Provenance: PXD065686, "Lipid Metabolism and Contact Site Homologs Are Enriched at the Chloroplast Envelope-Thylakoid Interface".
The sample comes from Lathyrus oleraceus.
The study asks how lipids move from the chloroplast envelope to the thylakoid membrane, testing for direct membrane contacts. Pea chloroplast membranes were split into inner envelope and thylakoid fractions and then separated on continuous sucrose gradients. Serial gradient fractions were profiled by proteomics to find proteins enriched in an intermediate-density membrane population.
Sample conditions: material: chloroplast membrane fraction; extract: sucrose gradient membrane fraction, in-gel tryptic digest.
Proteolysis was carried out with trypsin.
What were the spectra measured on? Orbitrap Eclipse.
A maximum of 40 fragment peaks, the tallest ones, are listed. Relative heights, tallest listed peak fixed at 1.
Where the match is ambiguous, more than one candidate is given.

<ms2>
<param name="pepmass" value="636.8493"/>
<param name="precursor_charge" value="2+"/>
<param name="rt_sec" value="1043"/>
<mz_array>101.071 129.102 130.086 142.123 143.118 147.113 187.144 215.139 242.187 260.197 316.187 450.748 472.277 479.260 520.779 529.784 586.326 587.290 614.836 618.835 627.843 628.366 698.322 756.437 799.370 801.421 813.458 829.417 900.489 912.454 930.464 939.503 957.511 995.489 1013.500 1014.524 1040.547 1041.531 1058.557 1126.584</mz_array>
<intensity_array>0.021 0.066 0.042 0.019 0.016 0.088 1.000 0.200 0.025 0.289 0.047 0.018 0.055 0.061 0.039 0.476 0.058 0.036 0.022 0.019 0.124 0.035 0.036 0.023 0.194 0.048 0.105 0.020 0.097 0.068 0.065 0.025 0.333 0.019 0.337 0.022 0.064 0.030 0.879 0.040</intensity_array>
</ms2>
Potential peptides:
1. TITGSGQRPDLK (99%)
Theoretical neutral mass: 1271.6834 Da; Mass error: +0.5 ppm; Explained intensity: 89%; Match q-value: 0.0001; Protein match: PsbP domain-containing protein 7 (KIW84_064069, A0A9D4WB77); Protein positions: 195-206; Organism: Pisum sativum; Observed mass: 1271.684 Da; Residues whose order the peaks leave open: Q7-R8, P9-D10
Peak annotations: 187.144 is a2+ | 1058.557 is y10+ | 529.784 is y10++ | 1013.500 is b10+ | 957.511 is y9+ | 260.197 is y2+ | 215.139 is b2+ | 627.843 is p-H2O++ | 813.458 is y7+ | 900.489 is y8+ | 147.113 is y1+ | 129.102 is y1-H2O+ | 1040.547 is y10-H2O+ | 479.260 is y9++ | 586.326 is y11++ | 472.277 is y4+ | 801.421 is b8+ | 316.187 is b3+ | 130.086 is y1-NH3+ | 1126.584 is b11+ | 520.779 is y10-H2O++ | 1041.531 is y10-NH3+ | 939.503 is y9-H2O+ | 242.187 is y2-H2O+ | 756.437 is y6+ | 101.071 is imm. Q | 995.489 is b10-H2O+ | 450.748 is y8++